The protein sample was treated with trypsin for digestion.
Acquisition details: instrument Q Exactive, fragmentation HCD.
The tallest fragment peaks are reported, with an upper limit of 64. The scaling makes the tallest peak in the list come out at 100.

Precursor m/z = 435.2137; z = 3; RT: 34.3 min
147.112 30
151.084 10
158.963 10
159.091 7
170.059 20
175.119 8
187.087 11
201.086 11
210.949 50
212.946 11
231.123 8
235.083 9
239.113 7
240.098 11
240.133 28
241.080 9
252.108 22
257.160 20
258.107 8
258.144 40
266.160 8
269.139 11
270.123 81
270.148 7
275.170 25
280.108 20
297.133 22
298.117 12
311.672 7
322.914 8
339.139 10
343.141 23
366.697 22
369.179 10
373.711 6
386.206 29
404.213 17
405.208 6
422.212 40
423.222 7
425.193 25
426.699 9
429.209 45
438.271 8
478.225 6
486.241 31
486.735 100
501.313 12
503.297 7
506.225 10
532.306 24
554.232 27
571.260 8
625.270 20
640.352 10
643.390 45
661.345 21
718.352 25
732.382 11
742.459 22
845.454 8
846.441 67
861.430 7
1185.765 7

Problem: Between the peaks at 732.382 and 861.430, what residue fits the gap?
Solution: gap=129.048; residue=glutamate (E); residue mass=129.043

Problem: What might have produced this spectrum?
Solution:
#1 QWQEAEKEQK	very high, 99%

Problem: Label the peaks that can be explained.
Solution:
486.74: y8-NH3++
429.21: parent-H2O+++
258.14: y2-NH3
422.21: y7-H2O++
486.24: y8-H2O++
147.11: y1
386.21: y3-H2O
554.23: b4-H2O
425.19: b3-H2O
275.17: y2
532.31: y4
297.13: b2-H2O
366.70: y6++
661.35: y5
257.16: y2-H2O
625.27: b5-H2O
404.21: y3
298.12: b2-NH3
732.38: y6
201.09: int(EA)
240.10: int(QE-H2O)
506.23: b8-H2O++
258.11: int(QE)
861.43: y7
159.09: immonium W